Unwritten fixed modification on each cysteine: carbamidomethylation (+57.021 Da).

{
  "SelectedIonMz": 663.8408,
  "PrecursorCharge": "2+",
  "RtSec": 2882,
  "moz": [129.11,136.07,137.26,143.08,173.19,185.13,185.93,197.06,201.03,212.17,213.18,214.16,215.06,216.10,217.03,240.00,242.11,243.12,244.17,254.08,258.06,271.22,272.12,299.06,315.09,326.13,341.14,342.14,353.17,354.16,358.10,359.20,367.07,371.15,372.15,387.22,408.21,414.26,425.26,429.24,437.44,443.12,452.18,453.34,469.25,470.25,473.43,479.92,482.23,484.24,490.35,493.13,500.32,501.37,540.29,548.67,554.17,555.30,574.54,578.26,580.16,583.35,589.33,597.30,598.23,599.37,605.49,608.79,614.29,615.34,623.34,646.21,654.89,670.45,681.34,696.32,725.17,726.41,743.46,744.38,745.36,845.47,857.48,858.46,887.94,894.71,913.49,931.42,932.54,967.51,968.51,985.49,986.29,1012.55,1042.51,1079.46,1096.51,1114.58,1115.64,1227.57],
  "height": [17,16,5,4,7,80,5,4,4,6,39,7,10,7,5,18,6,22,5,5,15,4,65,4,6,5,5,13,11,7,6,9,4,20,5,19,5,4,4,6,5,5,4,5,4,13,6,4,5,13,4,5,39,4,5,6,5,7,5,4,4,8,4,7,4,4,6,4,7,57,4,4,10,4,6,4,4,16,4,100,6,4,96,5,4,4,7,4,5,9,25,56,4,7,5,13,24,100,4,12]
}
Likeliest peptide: VLEQLEDLDSR[+10.0083] [firm]
Mods: a heavy SILAC label on R11 | Explained intensity: 65% | Protein: DNA (cytosine-5)-methyltransferase 1 (DNMT1, P26358) | Organism: Homo sapiens | Observed mass: 1325.667 Da | Order not fixed by the main ion series: none
Identified fragments:
mz,ion
185.13,y1
213.18,b2
272.12,y2
342.14,b3
387.22,y3
452.18,b4-H2O
453.34,b4-NH3
470.25,b4
482.23,y4-H2O
484.24,y8-H2O^2
500.32,y4
501.37,y4 iso1
583.35,b5
597.30,y5-H2O
615.34,y5
654.89,precursor-H2O^2
726.41,y6-H2O
744.38,y6
745.36,y6 iso1
857.48,y7
858.46,y7 iso1
967.51,y8-H2O
968.51,y8-NH3
985.49,y8
986.29,y8 iso1
1096.51,y9-H2O
1114.58,y9
1115.64,y9 iso1
1227.57,y10

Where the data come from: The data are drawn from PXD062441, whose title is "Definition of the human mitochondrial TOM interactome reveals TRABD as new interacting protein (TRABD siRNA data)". Origin (species): Homo sapiens. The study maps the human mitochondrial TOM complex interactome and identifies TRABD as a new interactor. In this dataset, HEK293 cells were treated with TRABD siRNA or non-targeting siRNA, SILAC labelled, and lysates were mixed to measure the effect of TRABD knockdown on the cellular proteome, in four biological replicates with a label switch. Sample conditions: strain: HEK293 Flp-In T-REx; material: whole cell lysate; medium: SILAC DMEM high glucose with 10% dialyzed FBS; time: 72 h after siRNA transfection; silac mix: TRABD siRNA versus non-targeting siRNA. Proteins were proteolysed with trypsin. Spectra were acquired by HCD fragmentation; the instrument was Orbitrap Ascend. The fragment scans are low resolution (about ±0.5 m/z).